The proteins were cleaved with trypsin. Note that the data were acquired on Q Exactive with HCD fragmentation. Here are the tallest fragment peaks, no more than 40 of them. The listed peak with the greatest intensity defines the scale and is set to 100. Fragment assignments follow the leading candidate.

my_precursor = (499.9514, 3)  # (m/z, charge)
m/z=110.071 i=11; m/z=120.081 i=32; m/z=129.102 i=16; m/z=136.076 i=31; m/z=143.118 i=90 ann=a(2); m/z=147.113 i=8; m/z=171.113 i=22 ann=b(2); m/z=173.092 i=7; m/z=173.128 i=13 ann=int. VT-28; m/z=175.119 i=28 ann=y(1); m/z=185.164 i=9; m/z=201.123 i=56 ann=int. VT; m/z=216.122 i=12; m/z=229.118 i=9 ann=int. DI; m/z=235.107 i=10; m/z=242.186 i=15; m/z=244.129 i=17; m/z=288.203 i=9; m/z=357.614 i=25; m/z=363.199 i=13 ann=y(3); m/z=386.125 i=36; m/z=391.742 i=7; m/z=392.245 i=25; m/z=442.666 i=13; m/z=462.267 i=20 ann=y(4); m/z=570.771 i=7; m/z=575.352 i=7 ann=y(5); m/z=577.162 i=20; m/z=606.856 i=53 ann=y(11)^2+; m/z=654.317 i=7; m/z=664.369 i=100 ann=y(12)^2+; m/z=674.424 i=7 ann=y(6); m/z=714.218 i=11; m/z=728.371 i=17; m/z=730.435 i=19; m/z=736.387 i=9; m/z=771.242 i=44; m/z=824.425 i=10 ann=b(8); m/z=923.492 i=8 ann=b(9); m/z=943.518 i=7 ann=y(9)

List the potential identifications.
AVDIRPGDVLVTSR
Posterior probability: 0.99

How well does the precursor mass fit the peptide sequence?
The m/z should be 499.9510 in theory, so the error is +0.9 ppm.